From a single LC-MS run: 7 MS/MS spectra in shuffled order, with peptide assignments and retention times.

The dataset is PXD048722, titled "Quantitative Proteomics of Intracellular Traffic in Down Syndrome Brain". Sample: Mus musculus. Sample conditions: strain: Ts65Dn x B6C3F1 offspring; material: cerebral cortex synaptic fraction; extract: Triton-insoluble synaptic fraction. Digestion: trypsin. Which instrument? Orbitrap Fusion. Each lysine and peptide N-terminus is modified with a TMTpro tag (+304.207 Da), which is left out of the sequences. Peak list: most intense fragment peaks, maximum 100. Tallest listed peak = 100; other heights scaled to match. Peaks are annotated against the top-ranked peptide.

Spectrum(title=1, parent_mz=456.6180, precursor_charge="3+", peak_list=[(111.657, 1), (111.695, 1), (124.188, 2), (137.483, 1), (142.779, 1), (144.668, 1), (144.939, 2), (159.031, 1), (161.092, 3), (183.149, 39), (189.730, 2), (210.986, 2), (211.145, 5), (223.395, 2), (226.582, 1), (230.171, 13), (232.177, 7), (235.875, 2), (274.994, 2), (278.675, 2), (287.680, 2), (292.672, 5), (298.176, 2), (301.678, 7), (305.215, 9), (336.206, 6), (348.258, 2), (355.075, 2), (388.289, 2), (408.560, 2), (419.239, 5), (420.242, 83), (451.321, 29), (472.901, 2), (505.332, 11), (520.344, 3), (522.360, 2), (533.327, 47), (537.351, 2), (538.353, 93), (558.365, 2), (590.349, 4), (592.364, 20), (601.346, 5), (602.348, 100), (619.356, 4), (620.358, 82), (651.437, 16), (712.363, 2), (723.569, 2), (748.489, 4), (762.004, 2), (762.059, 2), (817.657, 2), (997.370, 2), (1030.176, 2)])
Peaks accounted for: b3-H2O at 602.348, y2 at 538.353, b1 at 420.242, b3 at 620.358, b2 at 533.327, int PI-CO at 183.149, y1 at 451.321, a3 at 592.364, y3 at 651.437, a2 at 505.332, cleaved tag at 305.215, int PI at 211.145, y4 at 748.489, y2-H2O at 520.344, int LSP at 298.176
Best match: DLSPISK [99%]
Recorded at 105.9 min

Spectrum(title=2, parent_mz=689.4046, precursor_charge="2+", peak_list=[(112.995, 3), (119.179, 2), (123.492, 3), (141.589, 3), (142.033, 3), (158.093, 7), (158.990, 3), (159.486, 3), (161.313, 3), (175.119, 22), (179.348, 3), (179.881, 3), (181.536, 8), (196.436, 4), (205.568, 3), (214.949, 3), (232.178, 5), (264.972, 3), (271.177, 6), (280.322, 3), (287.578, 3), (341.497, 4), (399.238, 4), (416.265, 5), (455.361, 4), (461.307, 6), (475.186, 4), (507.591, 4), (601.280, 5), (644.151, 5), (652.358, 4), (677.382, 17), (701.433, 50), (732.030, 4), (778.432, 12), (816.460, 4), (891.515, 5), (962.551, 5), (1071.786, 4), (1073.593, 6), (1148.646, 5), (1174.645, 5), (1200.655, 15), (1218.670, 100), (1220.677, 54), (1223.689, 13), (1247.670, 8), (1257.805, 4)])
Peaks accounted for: y6 at 701.433, y1 at 175.119, b4 at 677.382, b5 at 778.432, y1-NH3 at 158.093, b8-NH3 at 1073.593, b2 at 461.307, y2-NH3 at 271.177, b6 at 891.515, b7 at 962.551, y3 at 416.265, y7 at 816.460, y3-NH3 at 399.238
Best match: GVTDTLAQIR [99%]
Recorded at 111.2 min

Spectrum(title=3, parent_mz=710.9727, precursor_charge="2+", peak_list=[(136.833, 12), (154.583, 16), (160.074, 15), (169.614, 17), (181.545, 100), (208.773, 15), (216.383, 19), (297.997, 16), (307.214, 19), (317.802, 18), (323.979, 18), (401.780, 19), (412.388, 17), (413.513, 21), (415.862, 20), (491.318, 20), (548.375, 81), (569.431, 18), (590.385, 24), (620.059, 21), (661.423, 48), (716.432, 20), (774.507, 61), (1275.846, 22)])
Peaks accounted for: y2 at 548.375, b5 at 774.507, b4 at 661.423, b3 at 590.385, b2 at 491.318
Best match: SVVALVPK [99%]
Recorded at 141.8 min

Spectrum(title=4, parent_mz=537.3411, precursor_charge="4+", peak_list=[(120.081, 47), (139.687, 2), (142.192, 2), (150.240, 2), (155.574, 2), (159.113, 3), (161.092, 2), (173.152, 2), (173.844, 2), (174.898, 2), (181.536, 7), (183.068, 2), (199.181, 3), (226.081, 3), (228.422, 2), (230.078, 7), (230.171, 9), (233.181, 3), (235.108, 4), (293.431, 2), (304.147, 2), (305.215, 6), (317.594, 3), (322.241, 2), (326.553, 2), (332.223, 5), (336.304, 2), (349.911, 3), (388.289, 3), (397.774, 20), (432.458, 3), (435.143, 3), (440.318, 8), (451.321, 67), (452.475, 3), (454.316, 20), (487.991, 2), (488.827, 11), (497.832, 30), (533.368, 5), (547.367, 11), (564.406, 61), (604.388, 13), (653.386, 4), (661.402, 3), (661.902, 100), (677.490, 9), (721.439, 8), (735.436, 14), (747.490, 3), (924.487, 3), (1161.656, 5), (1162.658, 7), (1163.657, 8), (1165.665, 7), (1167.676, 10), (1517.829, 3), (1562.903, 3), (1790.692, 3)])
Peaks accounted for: b7++ at 661.902, y1 at 451.321, y2 at 564.406, immonium F at 120.081, b4++ at 497.832, b3++ at 454.316, b2++ at 397.774, b8++ at 735.436, b6++ at 604.388, b5++ at 547.367, b4-H2O++ at 488.827, y3 at 677.490, int ND at 230.078, cleaved tag at 305.215, b7-NH3++ at 653.386
Best match: GKISVNDFIIK [99%]
Recorded at 156.2 min

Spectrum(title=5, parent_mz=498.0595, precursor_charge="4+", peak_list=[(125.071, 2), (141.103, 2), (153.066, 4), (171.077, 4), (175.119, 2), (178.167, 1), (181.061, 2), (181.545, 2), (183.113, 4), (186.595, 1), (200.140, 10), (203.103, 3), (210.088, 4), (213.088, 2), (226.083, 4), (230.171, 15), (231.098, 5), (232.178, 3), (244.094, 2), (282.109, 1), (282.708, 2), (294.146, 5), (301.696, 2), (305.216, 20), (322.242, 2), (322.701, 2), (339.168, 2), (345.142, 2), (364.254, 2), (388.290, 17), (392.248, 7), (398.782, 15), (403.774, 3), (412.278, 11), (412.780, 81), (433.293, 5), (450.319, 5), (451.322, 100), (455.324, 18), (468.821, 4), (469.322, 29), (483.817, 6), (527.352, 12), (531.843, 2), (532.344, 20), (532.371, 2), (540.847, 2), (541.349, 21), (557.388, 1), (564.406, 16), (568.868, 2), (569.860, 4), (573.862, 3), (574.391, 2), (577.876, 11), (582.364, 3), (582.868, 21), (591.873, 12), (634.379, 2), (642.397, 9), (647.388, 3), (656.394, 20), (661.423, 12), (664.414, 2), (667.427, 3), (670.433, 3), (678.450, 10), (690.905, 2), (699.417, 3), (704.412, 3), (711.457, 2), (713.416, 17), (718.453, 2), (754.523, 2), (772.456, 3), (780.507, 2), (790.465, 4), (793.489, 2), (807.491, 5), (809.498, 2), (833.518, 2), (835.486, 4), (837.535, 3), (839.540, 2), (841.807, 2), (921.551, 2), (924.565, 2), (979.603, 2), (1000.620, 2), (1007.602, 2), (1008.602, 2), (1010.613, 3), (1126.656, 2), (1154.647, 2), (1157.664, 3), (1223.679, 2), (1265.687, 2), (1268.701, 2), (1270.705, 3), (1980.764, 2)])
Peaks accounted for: y1 at 451.322, b2++ at 412.780, b3++ at 469.322, b5++ at 541.349, b6-H2O++ at 582.868, b5-H2O++ at 532.344, b7++ at 656.394, cleaved tag at 305.216, b8++ at 713.416, y2 at 564.406, b6++ at 591.873, y3-NH3 at 661.423, y3 at 678.450, b1 at 392.248, y4 at 807.491, int TE at 231.098, y4-NH3 at 790.465, int EN-H2O at 226.083, b2-H2O++ at 403.774, b7-H2O++ at 647.388, b8-H2O++ at 704.412, int TE-CO at 203.103, y2++ at 282.708, int TEN at 345.142, int TE-H2O at 213.088, a1 at 364.254, int EN at 244.094
Best match: SKIGSTENLK [99%]
Recorded at 85.6 min

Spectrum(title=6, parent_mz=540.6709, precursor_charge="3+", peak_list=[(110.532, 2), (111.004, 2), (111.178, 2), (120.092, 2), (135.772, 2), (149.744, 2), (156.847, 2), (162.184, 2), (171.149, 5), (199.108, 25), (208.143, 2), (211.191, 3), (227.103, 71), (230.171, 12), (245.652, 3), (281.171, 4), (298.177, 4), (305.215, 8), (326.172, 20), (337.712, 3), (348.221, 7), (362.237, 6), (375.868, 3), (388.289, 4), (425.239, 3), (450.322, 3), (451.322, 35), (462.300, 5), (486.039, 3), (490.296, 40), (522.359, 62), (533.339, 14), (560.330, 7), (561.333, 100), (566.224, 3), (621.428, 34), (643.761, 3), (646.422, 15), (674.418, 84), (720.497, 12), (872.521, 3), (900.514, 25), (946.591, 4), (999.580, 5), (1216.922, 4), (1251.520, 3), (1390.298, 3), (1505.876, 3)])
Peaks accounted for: b3 at 561.333, b4 at 674.418, int PE at 227.103, y2 at 522.359, b2 at 490.296, y1 at 451.322, y3 at 621.428, b6 at 900.514, int PE-CO at 199.108, int PEV at 326.172, a4 at 646.422, a3 at 533.339, y4 at 720.497, cleaved tag at 305.215, b1 at 362.237, a2 at 462.300, b7 at 999.580, y6 at 946.591, a6 at 872.521, int PEVV at 425.239
Best match: GQALPEVVAK [99%]
Recorded at 119.8 min

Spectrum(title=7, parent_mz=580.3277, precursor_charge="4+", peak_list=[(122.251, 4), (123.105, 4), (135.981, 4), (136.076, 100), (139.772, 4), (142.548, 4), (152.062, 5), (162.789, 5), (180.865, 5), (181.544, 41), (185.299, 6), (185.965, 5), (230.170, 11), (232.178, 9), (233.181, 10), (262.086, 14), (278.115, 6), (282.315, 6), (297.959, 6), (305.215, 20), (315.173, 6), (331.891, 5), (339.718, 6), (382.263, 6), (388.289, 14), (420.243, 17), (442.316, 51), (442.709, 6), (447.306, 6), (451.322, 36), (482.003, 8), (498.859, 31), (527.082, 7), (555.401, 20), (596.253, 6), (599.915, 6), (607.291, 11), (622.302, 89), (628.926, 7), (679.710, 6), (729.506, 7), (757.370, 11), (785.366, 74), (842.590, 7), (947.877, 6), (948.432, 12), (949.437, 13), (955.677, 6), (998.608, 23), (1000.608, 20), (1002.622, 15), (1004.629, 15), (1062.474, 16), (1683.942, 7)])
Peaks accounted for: immonium Y at 136.076, b3 at 622.302, b4 at 785.366, y2++ at 442.316, y1 at 451.322, y3++ at 498.859, cleaved tag at 305.215, y4++ at 555.401, b1 at 420.243, b6 at 1062.474, int NM(ox) at 262.086, b5 M+1 at 949.437, b5 at 948.432, a4 at 757.370, y5++ at 628.926, int YN at 278.115
Best match: DSDYYNM(ox)LLKK [99%]
Recorded at 129.8 min